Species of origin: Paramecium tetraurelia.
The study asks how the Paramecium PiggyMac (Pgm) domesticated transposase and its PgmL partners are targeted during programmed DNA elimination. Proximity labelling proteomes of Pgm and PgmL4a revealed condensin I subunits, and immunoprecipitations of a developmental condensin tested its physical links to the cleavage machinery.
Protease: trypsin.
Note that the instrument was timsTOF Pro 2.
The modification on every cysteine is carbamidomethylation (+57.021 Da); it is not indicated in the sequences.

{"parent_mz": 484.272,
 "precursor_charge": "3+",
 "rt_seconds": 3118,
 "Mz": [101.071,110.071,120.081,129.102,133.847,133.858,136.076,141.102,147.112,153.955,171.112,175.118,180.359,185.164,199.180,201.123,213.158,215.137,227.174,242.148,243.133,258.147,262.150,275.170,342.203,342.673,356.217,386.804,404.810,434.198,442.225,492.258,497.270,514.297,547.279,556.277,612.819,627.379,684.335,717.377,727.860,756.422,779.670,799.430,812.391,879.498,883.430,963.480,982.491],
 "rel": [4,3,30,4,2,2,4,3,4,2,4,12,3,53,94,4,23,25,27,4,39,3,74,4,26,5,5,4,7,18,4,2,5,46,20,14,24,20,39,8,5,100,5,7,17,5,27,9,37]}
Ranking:
#1 LILEVAQHLGDSR [0.99]
Monoisotopic mass: 1449.7940 Da | Bonds covered: 10 of 12 | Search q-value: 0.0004 | Observed mass: 1449.794 Da | Order taken from the database: G10-D11
Peak assignments: 199.18 a2+; 262.15 y2+; 684.34 y6+; 243.13 LE internal; 982.49 y9+; 883.43 y8+; 227.17 b2+; 215.14 LE-CO internal; 612.82 y11++; 547.28 y5+; 434.20 y4+; 812.39 y7+; 556.28 y10++; 175.12 y1+; 342.67 y6++; 356.22 ILE internal; 101.07 imm(Q); 442.23 y8++; 171.11 VA internal; 110.07 imm(H)
Likely interfering peptide: VIEIPLER (2+, m/z 484.79): 213.16 b2+; 342.20 b3+; 514.30 y4+; 627.38 y5+; 756.42 y6+